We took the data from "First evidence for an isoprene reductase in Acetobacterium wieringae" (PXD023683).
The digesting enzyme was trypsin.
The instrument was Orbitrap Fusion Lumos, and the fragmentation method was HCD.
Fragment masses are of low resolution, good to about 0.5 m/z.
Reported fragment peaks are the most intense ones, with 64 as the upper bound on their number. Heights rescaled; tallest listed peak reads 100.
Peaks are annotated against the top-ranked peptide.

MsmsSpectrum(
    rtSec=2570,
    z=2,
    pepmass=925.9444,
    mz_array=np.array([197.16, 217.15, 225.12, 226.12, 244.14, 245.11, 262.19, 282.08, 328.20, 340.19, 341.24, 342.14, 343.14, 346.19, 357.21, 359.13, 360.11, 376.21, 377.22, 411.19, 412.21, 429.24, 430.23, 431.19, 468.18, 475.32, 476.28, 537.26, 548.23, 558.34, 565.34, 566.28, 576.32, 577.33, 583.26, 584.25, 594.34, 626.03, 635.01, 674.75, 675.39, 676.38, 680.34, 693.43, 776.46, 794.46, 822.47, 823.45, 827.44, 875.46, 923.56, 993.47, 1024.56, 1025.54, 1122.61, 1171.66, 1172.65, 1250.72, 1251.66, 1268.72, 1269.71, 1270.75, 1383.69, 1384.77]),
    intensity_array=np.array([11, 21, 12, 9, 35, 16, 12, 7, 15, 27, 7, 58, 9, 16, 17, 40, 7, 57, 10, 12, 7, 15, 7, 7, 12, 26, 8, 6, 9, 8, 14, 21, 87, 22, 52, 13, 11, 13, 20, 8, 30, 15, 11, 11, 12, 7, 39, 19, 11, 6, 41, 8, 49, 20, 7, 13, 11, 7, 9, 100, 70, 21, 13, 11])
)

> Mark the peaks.
| m/z | ion |
|---|---|
| 262.19 | y2 |
| 376.21 | y3 |
| 475.32 | y4 |
| 576.32 | y5 |
| 675.39 | y6 |
| 822.47 | y7 |
| 923.56 | y8 |
| 1024.56 | y9 |
| 1171.66 | y10 |
| 1268.72 | y11 |
| 635.01 | y11++ |
| 1383.69 | y12 |
| 225.12 | b2 |
| 340.19 | b3 |
| 468.18 | b4 |
| 583.26 | b5 |
| 680.34 | b6 |
| 827.44 | b7 |
| 244.14 | y2-H2O |
| 558.34 | y5-H2O |
| 1250.72 | y11-H2O |
| 1251.66 | y11-NH3 |
| 626.03 | y11-H2O++ |
| 565.34 | b5-H2O |
| 566.28 | b5-NH3 |
| 197.16 | a2 |
| 377.22 | y3 isotope |
| 476.28 | y4 isotope |
| 577.33 | y5 isotope |
| 584.25 | b5 isotope |
| 676.38 | y6 isotope |
| 823.45 | y7 isotope |
| 1025.54 | y9 isotope |
| 1172.65 | y10 isotope |
| 1269.71 | y11 isotope |
| 1384.77 | y12 isotope |

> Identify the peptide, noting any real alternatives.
{"[Gln->pyro-Glu]-QLDQDPFTTFVTVNDK": "99%"}